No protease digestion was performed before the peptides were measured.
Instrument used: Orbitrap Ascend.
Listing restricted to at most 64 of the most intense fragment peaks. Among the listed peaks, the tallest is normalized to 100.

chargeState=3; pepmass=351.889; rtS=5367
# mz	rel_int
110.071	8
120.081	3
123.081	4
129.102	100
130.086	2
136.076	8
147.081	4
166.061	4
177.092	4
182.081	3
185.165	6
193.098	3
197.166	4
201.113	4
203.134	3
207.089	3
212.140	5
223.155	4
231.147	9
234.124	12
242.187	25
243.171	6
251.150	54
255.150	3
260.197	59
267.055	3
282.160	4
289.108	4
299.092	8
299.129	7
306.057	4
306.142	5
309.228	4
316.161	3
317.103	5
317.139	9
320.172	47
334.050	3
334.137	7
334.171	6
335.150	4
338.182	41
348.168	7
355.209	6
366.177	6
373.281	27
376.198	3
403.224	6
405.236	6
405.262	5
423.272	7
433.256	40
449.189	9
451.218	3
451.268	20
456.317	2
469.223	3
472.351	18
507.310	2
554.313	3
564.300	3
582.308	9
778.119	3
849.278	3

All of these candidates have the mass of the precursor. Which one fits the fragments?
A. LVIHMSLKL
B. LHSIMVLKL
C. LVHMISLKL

B

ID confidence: firm, 99%
What each peak is: 110.07 -> Imm-H; 223.16 -> a2; 242.19 -> y2-H2O; 243.17 -> y2-NH3; 251.15 -> b2; 260.20 -> y2; 320.17 -> b3-H2O; 338.18 -> b3; 373.28 -> y3; 423.27 -> a4; 433.26 -> b4-H2O; 451.27 -> b4; 469.22 -> int(HSIM); 472.35 -> y4; 554.31 -> a5; 564.30 -> b5-H2O; 582.31 -> b5